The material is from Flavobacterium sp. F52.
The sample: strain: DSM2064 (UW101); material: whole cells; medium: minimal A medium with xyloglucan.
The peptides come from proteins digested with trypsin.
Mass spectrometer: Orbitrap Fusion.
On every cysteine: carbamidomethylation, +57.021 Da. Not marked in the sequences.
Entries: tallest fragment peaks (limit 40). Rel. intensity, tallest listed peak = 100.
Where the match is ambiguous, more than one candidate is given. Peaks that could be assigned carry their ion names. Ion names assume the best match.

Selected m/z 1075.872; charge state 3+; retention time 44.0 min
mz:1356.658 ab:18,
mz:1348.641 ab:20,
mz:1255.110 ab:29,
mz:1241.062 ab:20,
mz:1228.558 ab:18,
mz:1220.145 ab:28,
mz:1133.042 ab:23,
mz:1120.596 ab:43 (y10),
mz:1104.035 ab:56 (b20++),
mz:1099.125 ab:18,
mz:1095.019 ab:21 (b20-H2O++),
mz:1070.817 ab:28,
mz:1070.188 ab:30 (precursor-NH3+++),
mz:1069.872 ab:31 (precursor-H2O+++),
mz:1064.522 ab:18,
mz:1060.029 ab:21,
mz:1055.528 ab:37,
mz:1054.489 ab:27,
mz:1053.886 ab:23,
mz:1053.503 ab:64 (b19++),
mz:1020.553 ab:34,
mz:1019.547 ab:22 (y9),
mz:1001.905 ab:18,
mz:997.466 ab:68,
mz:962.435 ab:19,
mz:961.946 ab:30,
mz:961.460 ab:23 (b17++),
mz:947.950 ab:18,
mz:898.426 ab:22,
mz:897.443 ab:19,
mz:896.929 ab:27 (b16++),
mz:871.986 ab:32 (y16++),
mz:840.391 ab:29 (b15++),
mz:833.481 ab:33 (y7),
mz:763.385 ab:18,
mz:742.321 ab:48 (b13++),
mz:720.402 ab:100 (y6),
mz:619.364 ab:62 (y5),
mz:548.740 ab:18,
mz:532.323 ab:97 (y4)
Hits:
#1 ATAKDWDDLHDNTPVIEAITGEITSPLFR - probable, 90%
Modified residues: none
Calculated monoisotopic mass: 3224.5990 Da
Explained intensity: 55%
Observed mass: 3224.594 Da